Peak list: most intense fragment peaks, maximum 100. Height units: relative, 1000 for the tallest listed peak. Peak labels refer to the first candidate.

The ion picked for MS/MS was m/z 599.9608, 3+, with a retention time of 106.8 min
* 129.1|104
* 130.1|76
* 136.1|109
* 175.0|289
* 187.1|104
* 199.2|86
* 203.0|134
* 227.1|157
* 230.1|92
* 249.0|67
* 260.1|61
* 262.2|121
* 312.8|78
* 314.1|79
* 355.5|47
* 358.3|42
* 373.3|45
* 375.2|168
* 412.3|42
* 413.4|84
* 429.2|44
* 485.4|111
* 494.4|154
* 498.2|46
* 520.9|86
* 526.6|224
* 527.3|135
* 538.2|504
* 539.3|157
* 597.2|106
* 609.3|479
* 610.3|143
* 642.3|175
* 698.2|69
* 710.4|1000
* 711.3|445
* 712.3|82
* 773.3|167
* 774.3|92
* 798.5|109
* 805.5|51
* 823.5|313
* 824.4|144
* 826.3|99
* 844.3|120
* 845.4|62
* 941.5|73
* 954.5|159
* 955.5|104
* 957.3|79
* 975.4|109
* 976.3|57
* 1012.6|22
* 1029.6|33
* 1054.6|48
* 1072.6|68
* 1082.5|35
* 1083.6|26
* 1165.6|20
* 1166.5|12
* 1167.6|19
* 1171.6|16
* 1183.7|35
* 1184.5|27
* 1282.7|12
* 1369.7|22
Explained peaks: [(262.2, "y2+"), (375.2, "y3+"), (538.2, "y4+"), (609.3, "y5+"), (710.4, "y6+"), (823.5, "y7+"), (412.3, "y7++"), (954.5, "y8+"), (1082.5, "y9+"), (1183.7, "y10+"), (1282.7, "y11+"), (642.3, "y11++"), (1369.7, "y12+"), (798.5, "y14++"), (203.0, "b2+"), (429.2, "b4+"), (844.3, "b8+"), (975.4, "b9+"), (805.5, "y7-H2O+"), (1165.6, "y10-H2O+"), (498.2, "b5-H2O+"), (597.2, "b6-H2O+"), (698.2, "b7-H2O+"), (826.3, "b8-H2O+"), (957.3, "b9-H2O+"), (175.0, "y1+ or a2+"), (136.1, "immonium Y"), (539.3, "y4+ isotope"), (610.3, "y5+ isotope"), (711.3, "y6+ isotope"), (824.4, "y7+ isotope"), (845.4, "b8+ isotope"), (955.5, "y8+ isotope"), (976.3, "b9+ isotope"), (1083.6, "y9+ isotope"), (1166.5, "y10-H2O+ isotope"), (1184.5, "y10+ isotope")]
Ranked matches: {"DSPESVTQMLTAYLSR": "99%"}
Modified residues: none; Formula: C76H124N20O28S; Precursor error: -0.5 ppm; Intensity explained: 70%; Organism: Mus musculus; Stretches of unproven order: D1-S2, P3-E4, S15-R16

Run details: Sample origin: Mus musculus. The sample: strain: Swiss; material: brain synaptic membrane fraction; time: postnatal day 15. enzyme=trypsin. The mass spectrometer used was Orbitrap Fusion, with HCD as the fragmentation method. Fragments were measured at unit resolution, so match them within 0.5 m/z.